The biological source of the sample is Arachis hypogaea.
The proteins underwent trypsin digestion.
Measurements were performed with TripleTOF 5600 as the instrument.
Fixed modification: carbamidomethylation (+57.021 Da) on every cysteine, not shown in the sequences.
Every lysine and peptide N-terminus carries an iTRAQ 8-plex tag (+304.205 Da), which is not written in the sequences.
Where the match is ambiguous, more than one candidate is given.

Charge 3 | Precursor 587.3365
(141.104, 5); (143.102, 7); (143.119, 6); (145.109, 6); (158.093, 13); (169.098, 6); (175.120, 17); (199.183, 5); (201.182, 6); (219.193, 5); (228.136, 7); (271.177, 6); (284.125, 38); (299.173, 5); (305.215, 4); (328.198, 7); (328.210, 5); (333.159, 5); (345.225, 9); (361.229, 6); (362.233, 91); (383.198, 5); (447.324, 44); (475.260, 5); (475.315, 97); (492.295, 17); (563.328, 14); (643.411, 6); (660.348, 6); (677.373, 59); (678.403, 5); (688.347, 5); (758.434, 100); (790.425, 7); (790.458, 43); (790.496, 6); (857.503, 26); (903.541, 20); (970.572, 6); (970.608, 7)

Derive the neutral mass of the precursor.
The value is 1758.988 Da, the product of (m/z − 1.00728) and 3.

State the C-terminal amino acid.
Arginine (R).

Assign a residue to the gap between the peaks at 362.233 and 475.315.
Observed difference: 113.082. Matching residue: leucine or isoleucine (L/I). Residue mass: 113.084.

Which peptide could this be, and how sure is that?
- GIPADVLINAFGLR | near certain, 99%

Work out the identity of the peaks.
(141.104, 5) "internal PA-28"; (143.102, 7) "none"; (143.119, 6) "none"; (145.109, 6) "none"; (158.093, 13) "y1-17"; (169.098, 6) "internal PA"; (175.120, 17) "y1"; (199.183, 5) "none"; (201.182, 6) "none"; (219.193, 5) "none"; (228.136, 7) "internal IN"; (271.177, 6) "y2-17"; (284.125, 38) "internal PAD"; (299.173, 5) "internal INA"; (305.215, 4) "intact tag"; (328.198, 7) "y3-17"; (328.210, 5) "none"; (333.159, 5) "none"; (345.225, 9) "y3"; (361.229, 6) "none"; (362.233, 91) "b1"; (383.198, 5) "none"; (447.324, 44) "a2"; (475.260, 5) "y4-17"; (475.315, 97) "b2"; (492.295, 17) "y4"; (563.328, 14) "y5"; (643.411, 6) "b4"; (660.348, 6) "y6-17"; (677.373, 59) "y6"; (678.403, 5) "none"; (688.347, 5) "none"; (758.434, 100) "b5"; (790.425, 7) "none"; (790.458, 43) "y7"; (790.496, 6) "none"; (857.503, 26) "b6"; (903.541, 20) "y8"; (970.572, 6) "b7"; (970.608, 7) "none"